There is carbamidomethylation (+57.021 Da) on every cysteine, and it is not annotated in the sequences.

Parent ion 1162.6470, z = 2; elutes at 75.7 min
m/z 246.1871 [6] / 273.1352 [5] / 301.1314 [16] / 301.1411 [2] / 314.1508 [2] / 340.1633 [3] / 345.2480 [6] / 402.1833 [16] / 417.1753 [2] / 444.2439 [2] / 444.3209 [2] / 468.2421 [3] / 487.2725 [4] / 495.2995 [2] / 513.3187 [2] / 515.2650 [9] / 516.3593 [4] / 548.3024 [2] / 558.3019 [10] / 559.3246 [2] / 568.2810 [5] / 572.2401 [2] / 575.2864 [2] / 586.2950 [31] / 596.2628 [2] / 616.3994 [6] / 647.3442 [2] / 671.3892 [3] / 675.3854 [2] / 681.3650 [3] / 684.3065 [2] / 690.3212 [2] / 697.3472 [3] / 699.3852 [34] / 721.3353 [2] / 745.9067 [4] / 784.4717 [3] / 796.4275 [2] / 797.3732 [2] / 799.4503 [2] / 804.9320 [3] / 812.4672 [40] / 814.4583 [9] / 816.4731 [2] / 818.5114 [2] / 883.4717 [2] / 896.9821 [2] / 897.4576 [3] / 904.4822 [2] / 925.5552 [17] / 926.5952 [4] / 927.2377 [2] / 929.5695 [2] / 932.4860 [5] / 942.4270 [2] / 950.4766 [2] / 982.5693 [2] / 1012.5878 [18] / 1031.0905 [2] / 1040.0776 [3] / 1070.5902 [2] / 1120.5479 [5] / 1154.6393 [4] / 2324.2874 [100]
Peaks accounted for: 246.1871 y2, 273.1352 a2, 301.1314 b2, 345.2480 y3, 402.1833 b3, 444.3209 y4, 487.2725 a4, 515.2650 b4, 568.2810 b5-H2O, 586.2950 b5, 616.3994 y6, 671.3892 a6, 681.3650 b6-H2O, 699.3852 b6, 784.4717 a7, 804.9320 y15-NH3²⁺, 812.4672 b7, 818.5114 y8, 925.5552 b8, 1012.5878 b9, 1040.0776 b19²⁺, 2324.2874 p
First choice: HYTLALLLSPFSYTTTAVVVK
Probability: 99%
Could also be: none
Calculated mass: 2323.2828 Da | Explained intensity: 75% | Bonds covered: 13 of 20 | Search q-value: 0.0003 | Measured neutral mass: 2323.279 Da | Residues the ladder does not order: H1-Y2, P10-Y13, T16-A17, V20-K21

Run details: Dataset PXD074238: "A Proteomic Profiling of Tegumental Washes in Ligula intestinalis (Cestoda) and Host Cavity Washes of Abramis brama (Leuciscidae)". The study characterises the host–parasite interface between Ligula intestinalis plerocercoids and their fish host, the common bream. Proteomes of tegumental washes from the parasite surface and of body cavity washes from infected and uninfected bream were compared, with each sample run in duplicate. Experimental condition: extract: PBS wash with protease inhibitors. Enzyme: trypsin. Note that the instrument was timsTOF Pro.